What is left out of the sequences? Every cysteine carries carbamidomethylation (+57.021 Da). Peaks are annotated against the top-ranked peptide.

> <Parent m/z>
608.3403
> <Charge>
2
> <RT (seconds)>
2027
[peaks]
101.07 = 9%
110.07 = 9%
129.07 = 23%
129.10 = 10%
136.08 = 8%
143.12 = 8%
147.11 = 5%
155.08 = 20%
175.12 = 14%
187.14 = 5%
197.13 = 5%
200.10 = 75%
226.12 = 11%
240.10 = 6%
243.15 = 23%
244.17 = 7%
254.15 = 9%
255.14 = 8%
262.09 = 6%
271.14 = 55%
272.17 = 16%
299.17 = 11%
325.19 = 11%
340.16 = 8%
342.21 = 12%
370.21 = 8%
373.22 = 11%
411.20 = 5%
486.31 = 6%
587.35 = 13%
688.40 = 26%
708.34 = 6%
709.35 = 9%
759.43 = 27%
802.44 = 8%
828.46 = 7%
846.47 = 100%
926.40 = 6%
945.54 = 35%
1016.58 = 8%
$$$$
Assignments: {"y_1": 175.12, "y_2": 272.17, "y_3": 373.22, "y_4": 486.31, "y_5": 587.35, "y_6": 688.40, "y_7": 759.43, "y_8": 846.47, "y_9": 945.54, "y_10": 1016.58, "b_2": 129.07, "b_3": 200.10, "b_4": 271.14, "b_5": 370.21, "y_2-17": 255.14, "y_8-18": 828.46, "a_2": 101.07, "a_4": 243.15, "a_5": 342.21}
Peptide call: GAAAVSATTITPR
Certainty: high
Precursor error: +3.4 ppm; Intensity explained: 73%; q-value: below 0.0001; Organism: Chlamydomonas reinhardtii; Residues the ladder does not order: G1-A2

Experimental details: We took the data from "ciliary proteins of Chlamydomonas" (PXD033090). Origin (species): Chlamydomonas reinhardtii. Sample conditions: strain: 21gr (CC-1690, mt+); genotype: wild type; material: cilia. The sample was digested using trypsin. Acquisition: HCD on Q Exactive HF.